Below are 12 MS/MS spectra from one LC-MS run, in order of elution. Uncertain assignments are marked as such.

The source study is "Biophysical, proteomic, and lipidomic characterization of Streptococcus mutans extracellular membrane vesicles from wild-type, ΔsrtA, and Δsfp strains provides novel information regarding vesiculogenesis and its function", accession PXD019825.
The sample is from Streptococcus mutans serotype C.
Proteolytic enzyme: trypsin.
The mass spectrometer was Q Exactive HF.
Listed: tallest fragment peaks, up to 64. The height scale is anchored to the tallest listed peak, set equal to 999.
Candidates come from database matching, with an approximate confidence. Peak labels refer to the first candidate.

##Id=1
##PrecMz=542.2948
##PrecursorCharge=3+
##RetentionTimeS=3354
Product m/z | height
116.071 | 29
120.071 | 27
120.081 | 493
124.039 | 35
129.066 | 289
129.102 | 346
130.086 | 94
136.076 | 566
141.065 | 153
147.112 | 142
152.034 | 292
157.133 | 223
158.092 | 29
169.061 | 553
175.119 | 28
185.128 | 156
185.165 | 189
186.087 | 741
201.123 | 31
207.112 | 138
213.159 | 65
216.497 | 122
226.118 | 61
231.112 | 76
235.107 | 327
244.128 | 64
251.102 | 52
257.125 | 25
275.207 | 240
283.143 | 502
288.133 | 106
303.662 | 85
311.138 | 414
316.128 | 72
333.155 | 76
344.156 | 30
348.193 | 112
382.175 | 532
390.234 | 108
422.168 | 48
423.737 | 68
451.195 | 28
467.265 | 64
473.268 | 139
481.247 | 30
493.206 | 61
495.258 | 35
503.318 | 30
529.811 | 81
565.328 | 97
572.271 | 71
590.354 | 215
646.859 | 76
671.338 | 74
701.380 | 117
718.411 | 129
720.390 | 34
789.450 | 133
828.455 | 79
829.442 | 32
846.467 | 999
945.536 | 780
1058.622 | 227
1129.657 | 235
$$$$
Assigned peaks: 147.112 (y1 +K); 275.207 (y2 +K); 390.234 (y3 +D); 503.318 (y4 +L); 590.354 (y5 +S); 718.411 (y6 +Q); 789.450 (y7 +A); 846.467 (y8 +G); 423.737 (y8^2); 945.536 (y9 +V); 473.268 (y9^2); 1058.622 (y10 +I); 529.811 (y10^2); 1129.657 (y11 +A); 565.328 (y11^2); 646.859 (y12^2 +Y); 720.390 (y13^2 +F); 186.087 (b2 +GQ); 333.155 (b3 +F); 129.102 (y1-H2O); 130.086 (y1-NH3); 701.380 (y6-NH3); 828.455 (y8-H2O); 829.442 (y8-NH3); 169.061 (b2-NH3); 316.128 (b3-NH3); 158.092 (a2); 129.066 (internal-GA); 157.133 (internal-AI-CO); 185.128 (internal-AI); 185.165 (internal-IV-CO); 201.123 (internal-SL); 207.112 (internal-YA-CO); 213.159 (internal-IV); 235.107 (internal-YA); 244.128 (internal-DK); 257.125 (internal-GAQ); 283.143 (internal-FY-CO); 311.138 (internal-FY); 344.156 (internal-GAQS); 348.193 (internal-YAI); 382.175 (internal-FYA); 495.258 (internal-FYAI); 120.081 (immonium F); 136.076 (immonium Y)
Best candidate: GQFYAIVGAQSLDKK
Confidence: 0.99

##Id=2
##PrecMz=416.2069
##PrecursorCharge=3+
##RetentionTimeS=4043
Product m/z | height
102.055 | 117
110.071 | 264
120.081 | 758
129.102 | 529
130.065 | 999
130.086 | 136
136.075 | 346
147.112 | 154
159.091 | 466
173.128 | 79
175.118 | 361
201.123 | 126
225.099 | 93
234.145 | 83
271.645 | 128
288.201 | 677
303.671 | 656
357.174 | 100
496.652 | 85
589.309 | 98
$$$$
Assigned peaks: 175.118 (y1 +R); 288.201 (y2 +I); 589.309 (y4 +WD); 201.123 (b2 +LS); 173.128 (a2); 102.055 (immonium E); 159.091 (immonium W)
Best candidate: LSEDNVWDIR
Confidence: 0.90

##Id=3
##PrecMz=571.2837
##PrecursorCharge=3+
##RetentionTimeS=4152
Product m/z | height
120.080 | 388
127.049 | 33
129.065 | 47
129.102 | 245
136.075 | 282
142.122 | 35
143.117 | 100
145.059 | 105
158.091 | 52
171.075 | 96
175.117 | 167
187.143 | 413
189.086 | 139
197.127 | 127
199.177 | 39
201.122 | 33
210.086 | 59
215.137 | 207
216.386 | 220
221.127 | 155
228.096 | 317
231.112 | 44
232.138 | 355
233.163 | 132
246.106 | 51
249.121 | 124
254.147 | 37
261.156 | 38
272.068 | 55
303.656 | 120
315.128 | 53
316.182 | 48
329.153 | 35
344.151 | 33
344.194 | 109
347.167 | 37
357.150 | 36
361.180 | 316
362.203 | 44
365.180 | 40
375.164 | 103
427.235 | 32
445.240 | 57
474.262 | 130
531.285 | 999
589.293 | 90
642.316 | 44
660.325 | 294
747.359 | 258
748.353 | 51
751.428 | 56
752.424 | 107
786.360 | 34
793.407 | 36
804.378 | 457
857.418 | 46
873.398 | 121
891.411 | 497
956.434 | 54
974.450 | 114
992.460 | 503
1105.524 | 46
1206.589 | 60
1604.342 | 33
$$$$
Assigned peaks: 175.117 (y1 +R); 232.138 (y2 +G); 361.180 (y3 +E); 474.262 (y4 +I); 531.285 (y5 +G); 660.325 (y6 +E); 747.359 (y7 +S); 804.378 (y8 +G); 891.411 (y9 +S); 992.460 (y10 +T); 1206.589 (y12 +TI); 145.059 (b2 +GS); 246.106 (b3 +T); 158.091 (y1-NH3); 344.151 (y3-NH3); 642.316 (y6-H2O); 365.180 (y7-H2O^2); 786.360 (y8-H2O); 873.398 (y9-H2O); 974.450 (y10-H2O); 127.049 (b2-H2O); 228.096 (b3-H2O); 375.164 (b4-H2O); 589.293 (b6-H2O); 171.075 (internal-ST-H2O); 187.143 (internal-IT-CO); 189.086 (internal-ST); 197.127 (internal-IT-H2O); 215.137 (internal-IT); 221.127 (internal-TF-CO); 231.112 (internal-TF-H2O); 233.163 (internal-FI-CO); 249.121 (internal-TF); 261.156 (internal-FI); 316.182 (internal-TIT); 344.194 (internal-TFI-H2O); 362.203 (internal-TFI); 120.080 (immonium F)
Best candidate: GSTFITITSGSEGIEGR
Confidence: 0.90

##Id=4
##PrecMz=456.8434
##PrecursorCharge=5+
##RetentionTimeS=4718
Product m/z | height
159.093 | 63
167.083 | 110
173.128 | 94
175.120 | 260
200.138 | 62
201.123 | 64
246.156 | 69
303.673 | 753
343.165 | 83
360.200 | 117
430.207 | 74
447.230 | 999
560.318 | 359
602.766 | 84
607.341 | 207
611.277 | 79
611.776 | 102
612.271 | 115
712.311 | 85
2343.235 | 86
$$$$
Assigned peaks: 175.120 (y1 +R); 246.156 (y2 +A); 360.200 (y3 +N); 447.230 (y4 +S); 560.318 (y5 +L); 430.207 (y4-NH3); 611.277 (b11-H2O^2); 611.776 (b11-NH3^2); 173.128 (internal-LS-CO); 201.123 (internal-LS)
Best candidate: QMIAYHEAGHTIVGLVLSNAR
Confidence: 0.90

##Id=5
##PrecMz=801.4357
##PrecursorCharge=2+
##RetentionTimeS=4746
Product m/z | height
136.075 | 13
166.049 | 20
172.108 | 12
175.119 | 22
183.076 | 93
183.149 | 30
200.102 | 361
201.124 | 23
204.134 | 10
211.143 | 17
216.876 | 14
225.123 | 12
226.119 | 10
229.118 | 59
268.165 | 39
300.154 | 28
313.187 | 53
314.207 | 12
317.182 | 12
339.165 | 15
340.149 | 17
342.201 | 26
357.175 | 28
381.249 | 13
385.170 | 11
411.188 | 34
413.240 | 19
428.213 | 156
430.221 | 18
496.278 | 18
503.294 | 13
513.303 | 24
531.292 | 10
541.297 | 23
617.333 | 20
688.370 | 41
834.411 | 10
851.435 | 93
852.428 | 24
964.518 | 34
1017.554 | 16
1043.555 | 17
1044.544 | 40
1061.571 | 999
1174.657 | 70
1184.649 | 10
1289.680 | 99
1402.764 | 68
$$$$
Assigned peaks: 175.119 (y1 +R); 503.294 (y4 +TNL); 617.333 (y5 +N); 688.370 (y6 +A); 851.435 (y7 +Y); 964.518 (y8 +I); 1061.571 (y9 +P); 531.292 (y9^2); 1174.657 (y10 +I); 1289.680 (y11 +D); 1402.764 (y12 +I); 200.102 (b2 +AQ); 313.187 (b3 +I); 428.213 (b4 +D); 541.297 (b5 +I); 834.411 (y7-NH3); 1043.555 (y9-H2O); 1044.544 (y9-NH3); 183.076 (b2-NH3); 411.188 (b4-NH3); 172.108 (a2); 513.303 (a5); 183.149 (internal-IP-CO); 201.124 (internal-ID-CO); 211.143 (internal-IP); 229.118 (internal-ID); 342.201 (internal-IDI); 357.175 (internal-QID); 136.075 (immonium Y)
Best candidate: AQIDIPIYANTNLR
Confidence: 0.99

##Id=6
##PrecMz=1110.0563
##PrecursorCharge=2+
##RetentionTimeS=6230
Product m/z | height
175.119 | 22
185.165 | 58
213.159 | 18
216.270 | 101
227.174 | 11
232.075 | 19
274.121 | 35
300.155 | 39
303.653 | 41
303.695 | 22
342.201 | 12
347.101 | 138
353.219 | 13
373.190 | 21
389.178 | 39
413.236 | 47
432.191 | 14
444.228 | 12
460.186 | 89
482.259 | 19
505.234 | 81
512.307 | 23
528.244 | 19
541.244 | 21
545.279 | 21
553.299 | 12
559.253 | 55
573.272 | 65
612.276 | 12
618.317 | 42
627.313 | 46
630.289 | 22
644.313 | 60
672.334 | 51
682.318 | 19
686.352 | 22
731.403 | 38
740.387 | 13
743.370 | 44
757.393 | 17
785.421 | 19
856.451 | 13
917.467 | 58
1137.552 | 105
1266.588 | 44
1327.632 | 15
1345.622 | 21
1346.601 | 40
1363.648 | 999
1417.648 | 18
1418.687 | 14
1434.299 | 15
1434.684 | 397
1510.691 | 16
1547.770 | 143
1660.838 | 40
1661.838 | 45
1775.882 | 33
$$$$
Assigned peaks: 175.119 (y1 +R); 505.234 (y5); 618.317 (y6 +I); 731.403 (y7 +I); 917.467 (y9 +GE); 1137.552 (y11 +GY); 1266.588 (y12 +E); 1363.648 (y13 +P); 682.318 (y13^2); 1434.684 (y14 +A); 1547.770 (y15 +L); 1660.838 (y16 +L); 1775.882 (y17 +D); 213.159 (b2 +VL); 373.190 (b3 +C[Carbamidomethyl]); 444.228 (b4 +A); 559.253 (b5 +D); 672.334 (b6 +L); 785.421 (b7 +L); 856.451 (b8 +A); 1345.622 (y13-H2O); 1346.601 (y13-NH3); 1417.648 (y14-NH3); 541.244 (b5-H2O); 185.165 (a2); 227.174 (internal-LL); 232.075 (internal-C[Carbamidomethyl]A); 274.121 (internal-LC[Carbamidomethyl]); 300.155 (internal-ADL); 342.201 (internal-DLL); 347.101 (internal-C[Carbamidomethyl]AD); 413.236 (internal-ADLL); 460.186 (internal-LC[Carbamidomethyl]AD); 1661.838 (y16 isotope)
Best candidate: VLC[Carbamidomethyl]ADLLAPEGYGEIIGGSER
Confidence: 0.99

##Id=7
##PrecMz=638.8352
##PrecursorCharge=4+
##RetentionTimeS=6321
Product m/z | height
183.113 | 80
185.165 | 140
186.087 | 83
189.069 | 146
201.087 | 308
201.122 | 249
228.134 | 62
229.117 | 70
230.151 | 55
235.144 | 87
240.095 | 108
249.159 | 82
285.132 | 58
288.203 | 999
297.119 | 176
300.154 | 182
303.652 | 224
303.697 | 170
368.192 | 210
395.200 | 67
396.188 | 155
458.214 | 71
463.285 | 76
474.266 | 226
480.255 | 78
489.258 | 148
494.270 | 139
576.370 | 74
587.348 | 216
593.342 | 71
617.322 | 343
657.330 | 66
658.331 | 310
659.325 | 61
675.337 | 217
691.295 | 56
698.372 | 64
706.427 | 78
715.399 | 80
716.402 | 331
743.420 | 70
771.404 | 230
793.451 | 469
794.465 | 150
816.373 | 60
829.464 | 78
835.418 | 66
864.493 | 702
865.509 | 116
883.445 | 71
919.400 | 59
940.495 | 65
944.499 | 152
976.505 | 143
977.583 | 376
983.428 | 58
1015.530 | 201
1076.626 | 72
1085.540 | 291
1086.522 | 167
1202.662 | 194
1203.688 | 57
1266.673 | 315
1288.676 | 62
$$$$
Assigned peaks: 463.285 (y4); 576.370 (y5 +L); 794.465 (y7 +AF); 1266.673 (y11); 186.087 (b2 +QG); 675.337 (b7); 240.095 (b3-NH3); 297.119 (b4-NH3); 395.200 (b5-H2O); 396.188 (b5-NH3); 494.270 (b6-H2O); 657.330 (b7-H2O); 771.404 (b8-NH3); 228.134 (internal-AGV)
Best candidate: QGAGVVYLDVFHPDIM[Oxidation]AFLSTKK
Confidence: 0.90

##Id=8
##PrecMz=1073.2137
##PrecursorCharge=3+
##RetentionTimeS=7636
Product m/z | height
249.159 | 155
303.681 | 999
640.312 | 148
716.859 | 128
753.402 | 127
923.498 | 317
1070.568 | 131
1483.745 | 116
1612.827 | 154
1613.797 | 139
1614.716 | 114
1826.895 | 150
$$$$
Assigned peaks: 640.312 (y7); 753.402 (y8 +I); 923.498 (y10 +GL); 1070.568 (y11 +F); 1483.745 (y15); 1612.827 (y16 +E); 1826.895 (y18 +TI); 249.159 (a2)
Best candidate: IYGTTEALSDLNLTIENGEIFGLIGHNGAGK
Confidence: 0.60
Could also be: something else, 0.40

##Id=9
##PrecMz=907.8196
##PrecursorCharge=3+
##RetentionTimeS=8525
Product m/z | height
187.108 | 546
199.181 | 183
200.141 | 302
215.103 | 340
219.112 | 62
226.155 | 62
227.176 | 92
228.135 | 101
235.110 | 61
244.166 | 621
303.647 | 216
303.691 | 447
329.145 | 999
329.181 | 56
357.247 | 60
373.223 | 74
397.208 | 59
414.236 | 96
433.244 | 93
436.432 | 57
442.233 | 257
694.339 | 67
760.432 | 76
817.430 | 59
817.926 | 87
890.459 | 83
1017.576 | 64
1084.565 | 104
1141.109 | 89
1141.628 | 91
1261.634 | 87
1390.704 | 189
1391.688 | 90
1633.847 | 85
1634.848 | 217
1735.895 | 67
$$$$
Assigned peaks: 244.166 (y2 +PK); 357.247 (y3 +L); 760.432 (y7); 1017.576 (y10 +GSI); 1261.634 (y12 +ED); 1633.847 (y15 +PFK); 817.430 (y15^2); 215.103 (b2 +DV); 329.145 (b3 +N); 442.233 (b4 +I); 226.155 (y2-H2O); 187.108 (a2); 414.236 (a4); 199.181 (internal-II-CO); 200.141 (internal-NI-CO); 219.112 (internal-AF); 227.176 (internal-II); 228.135 (internal-NI); 373.223 (internal-PFK); 433.244 (internal-ITAF); 817.926 (y15^2 isotope)
Best candidate: DVNIITAFITPFKEDGSINFAALPK
Confidence: 0.90

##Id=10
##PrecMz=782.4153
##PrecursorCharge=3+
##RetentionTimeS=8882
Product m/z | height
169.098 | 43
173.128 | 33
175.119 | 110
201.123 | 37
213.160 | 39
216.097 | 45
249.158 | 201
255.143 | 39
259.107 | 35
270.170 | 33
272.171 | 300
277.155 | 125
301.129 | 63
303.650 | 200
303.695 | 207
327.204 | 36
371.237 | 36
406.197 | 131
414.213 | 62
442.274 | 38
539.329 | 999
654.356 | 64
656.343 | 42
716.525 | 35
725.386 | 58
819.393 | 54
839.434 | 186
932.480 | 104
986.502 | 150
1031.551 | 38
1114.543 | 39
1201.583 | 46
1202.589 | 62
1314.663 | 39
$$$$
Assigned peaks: 175.119 (y1 +R); 272.171 (y2 +P); 371.237 (y3 +V); 442.274 (y4 +A); 539.329 (y5 +P); 270.170 (y5^2); 654.356 (y6 +D); 725.386 (y7 +A); 839.434 (y8 +N); 986.502 (y9 +F); 1114.543 (y10 +Q); 1201.583 (y11 +S); 1314.663 (y12 +L); 277.155 (b2 +YI); 406.197 (b3 +E); 819.393 (b6 +IWN); 932.480 (b7 +I); 1031.551 (b8 +V); 255.143 (y2-NH3); 249.158 (a2); 169.098 (internal-PA); 173.128 (internal-LS-CO); 201.123 (internal-LS); 213.160 (internal-IV); 216.097 (internal-SQ); 301.129 (internal-WN); 327.204 (internal-NIV); 414.213 (internal-IWN); 1202.589 (y11 isotope)
Best candidate: YIEIWNIVLSQFNADPAVPR
Confidence: 0.99

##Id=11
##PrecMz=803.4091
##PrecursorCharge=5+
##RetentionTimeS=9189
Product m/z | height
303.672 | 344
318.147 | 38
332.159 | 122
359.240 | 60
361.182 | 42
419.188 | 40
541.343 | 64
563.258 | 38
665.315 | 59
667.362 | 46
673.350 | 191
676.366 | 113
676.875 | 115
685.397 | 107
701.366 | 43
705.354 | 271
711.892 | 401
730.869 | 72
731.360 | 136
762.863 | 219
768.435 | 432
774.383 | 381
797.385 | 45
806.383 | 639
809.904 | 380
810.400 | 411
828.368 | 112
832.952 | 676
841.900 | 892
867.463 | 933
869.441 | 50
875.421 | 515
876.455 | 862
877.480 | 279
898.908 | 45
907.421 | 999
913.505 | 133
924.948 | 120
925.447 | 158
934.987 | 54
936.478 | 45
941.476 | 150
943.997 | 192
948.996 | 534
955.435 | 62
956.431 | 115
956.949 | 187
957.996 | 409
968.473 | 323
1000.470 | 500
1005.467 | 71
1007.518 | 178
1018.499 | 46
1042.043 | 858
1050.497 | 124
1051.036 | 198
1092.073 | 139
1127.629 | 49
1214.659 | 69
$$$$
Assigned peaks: 359.240 (y3 +AIR); 1005.467 (y8); 705.354 (y11^2 +FTR); 762.863 (y12^2 +D); 806.383 (y13^2 +S); 841.900 (y14^2 +A); 907.421 (y15^2 +M); 956.949 (y16^2 +V); 1000.470 (y17^2 +S); 541.343 (b5); 685.397 (b7 +SG); 913.505 (b9 +LD); 1127.629 (b11 +TL); 1214.659 (b12 +S); 676.366 (b13^2 +H); 711.892 (b14^2 +A); 768.435 (b15^2 +L); 832.952 (b16^2 +E); 876.455 (b17^2 +S); 957.996 (b18^2 +Y); 1007.518 (b19^2 +V); 1051.036 (b20^2 +S); 941.476 (y8-CH4SO); 673.350 (y11-CH4SO^2); 730.869 (y12-CH4SO^2); 774.383 (y13-CH4SO^2); 797.385 (y13-H2O^2); 809.904 (y14-CH4SO^2); 875.421 (y15-CH4SO^2); 898.908 (y15-NH3^2); 924.948 (y16-CH4SO^2); 968.473 (y17-CH4SO^2); 667.362 (b13-H2O^2); 867.463 (b17-H2O^2); 948.996 (b18-H2O^2); 1042.043 (b20-H2O^2); 1092.073 (b21-NH3^2); 318.147 (internal-SVM); 810.400 (y14-CH4SO^2 isotope); 925.447 (y16-CH4SO^2 isotope)
Best candidate: RTVALSGLDTLSHALESYVSVMASDFTRPWSM[Oxidation]EAIR
Confidence: 0.90

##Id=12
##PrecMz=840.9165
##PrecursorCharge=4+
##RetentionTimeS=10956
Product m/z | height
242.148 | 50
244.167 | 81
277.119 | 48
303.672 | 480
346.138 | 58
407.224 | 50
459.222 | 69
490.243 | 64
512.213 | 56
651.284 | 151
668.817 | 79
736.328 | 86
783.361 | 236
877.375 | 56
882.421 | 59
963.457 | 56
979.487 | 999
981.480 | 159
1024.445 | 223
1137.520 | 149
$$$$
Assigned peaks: 244.167 (y2 +PK); 407.224 (y3 +Y); 783.361 (y6 +FDN); 882.421 (y7 +V); 979.487 (y8 +P); 490.243 (y8^2); 963.457 (y16^2); 651.284 (b6); 877.375 (b8 +PE); 1024.445 (b9 +F); 1137.520 (b10 +L); 668.817 (b12^2 +QA); 242.148 (internal-LQ); 277.119 (internal-EF); 459.222 (internal-PVFD); 736.328 (internal-PVFDNY)
Best candidate: AQNAHEPEFLQAVEEVFESLIPVFDNYPK
Confidence: 0.90